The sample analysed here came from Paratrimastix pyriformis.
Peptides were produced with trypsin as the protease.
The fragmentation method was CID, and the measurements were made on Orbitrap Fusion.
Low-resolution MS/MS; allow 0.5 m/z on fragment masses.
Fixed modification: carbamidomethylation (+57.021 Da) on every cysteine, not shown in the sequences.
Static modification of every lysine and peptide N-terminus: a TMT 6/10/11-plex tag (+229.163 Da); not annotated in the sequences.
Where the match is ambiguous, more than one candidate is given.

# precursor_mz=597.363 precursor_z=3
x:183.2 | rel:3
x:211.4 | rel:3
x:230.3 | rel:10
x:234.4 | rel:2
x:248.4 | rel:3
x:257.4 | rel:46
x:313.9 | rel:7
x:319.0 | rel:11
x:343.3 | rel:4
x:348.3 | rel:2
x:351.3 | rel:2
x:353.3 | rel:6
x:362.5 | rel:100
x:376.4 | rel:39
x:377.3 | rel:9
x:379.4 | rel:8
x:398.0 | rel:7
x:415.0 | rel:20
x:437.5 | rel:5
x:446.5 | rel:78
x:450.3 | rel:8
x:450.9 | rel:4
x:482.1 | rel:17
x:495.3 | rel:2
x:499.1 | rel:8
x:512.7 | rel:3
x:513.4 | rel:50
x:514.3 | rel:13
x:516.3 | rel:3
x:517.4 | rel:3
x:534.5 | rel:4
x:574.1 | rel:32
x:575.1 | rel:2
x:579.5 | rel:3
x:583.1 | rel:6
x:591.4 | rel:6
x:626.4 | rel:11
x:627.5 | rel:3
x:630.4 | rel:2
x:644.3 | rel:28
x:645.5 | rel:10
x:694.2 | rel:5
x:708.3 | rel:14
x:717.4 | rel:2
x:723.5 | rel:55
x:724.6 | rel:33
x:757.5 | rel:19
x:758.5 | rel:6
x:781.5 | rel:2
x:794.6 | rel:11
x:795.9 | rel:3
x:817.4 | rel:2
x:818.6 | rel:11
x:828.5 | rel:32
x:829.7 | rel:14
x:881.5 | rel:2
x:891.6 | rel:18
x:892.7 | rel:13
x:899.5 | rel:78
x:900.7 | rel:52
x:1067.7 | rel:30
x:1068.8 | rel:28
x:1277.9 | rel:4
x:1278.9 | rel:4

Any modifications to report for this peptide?
No modifications to list.

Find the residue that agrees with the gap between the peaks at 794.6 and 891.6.
Here the gap is 97.0, a match for proline (P) with its residue mass of 97.1.

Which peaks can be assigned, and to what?
y(1) 376.4
y(2) 513.4
y(2)^2 257.4
y(3)^2 313.9
y(4) 723.5
y(4)^2 362.5
y(5) 794.6
y(5)^2 398.0
y(6) 891.6
y(6)^2 446.5
y(7)^2 482.1
y(8)^2 517.4
y(9)^2 574.1
b(1) 343.3
b(3) 644.3
b(4) 757.5
b(4)^2 379.4
b(5) 828.5
b(5)^2 415.0
b(6) 899.5
b(6)^2 450.3
b(7)^2 499.1
b(8) 1067.7
b(8)^2 534.5
b(9)^2 583.1
b(10) 1277.9
b(11)^2 708.3
y(3) or b(3)-18 626.4
p-18^3 591.4
y(1) 13C 377.3
y(2) 13C 514.3
b(3) 13C 645.5
b(4) 13C 758.5
b(5) 13C 829.7
y(6) 13C 892.7
b(6) 13C 900.7
b(10) 13C 1278.9

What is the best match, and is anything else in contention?
LWDLAAPAPLHK
Estimated confidence: 0.99
Alternative assignments: nothing close

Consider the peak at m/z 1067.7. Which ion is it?
Identity of m/z 1067.7: b(8) - the first 8 residues (LWDLAAPA), charge 1+.